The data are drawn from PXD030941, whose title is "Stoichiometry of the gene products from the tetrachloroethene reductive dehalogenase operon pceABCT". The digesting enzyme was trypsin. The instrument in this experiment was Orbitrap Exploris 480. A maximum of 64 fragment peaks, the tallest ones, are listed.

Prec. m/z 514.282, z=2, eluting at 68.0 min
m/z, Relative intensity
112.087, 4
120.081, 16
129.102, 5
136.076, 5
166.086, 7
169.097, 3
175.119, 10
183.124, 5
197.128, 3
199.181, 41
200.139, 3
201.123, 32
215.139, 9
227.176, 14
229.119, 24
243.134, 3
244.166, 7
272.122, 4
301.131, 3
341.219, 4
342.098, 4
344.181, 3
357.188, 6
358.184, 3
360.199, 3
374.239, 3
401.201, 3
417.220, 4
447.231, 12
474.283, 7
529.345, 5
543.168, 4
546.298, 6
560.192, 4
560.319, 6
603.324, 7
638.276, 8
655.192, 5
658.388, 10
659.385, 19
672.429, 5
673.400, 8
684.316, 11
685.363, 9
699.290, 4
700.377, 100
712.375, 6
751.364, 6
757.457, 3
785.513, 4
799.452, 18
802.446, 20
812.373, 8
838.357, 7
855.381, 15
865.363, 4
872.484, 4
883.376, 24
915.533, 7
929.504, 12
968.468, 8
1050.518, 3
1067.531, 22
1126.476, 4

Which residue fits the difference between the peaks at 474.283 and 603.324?
Delta = 129.041; match: glutamate (E) (residue mass 129.043).

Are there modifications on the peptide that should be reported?
No reportable modification.

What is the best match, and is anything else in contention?
  DIVPEWLR (0.95)

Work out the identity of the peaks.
{"immonium R-NH3": 112.087, "y1": 175.119, "a2": 201.123, "b2": 229.119, "y3": 474.283, "y4": 603.324, "y5": 700.377, "y6": 799.452}

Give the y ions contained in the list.
y1, y3, y4, y5 and y6.

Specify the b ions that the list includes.
b2.

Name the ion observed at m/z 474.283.
The peak at m/z 474.283 is assigned to y3, which represents the last 3 residues (WLR), charge 1+.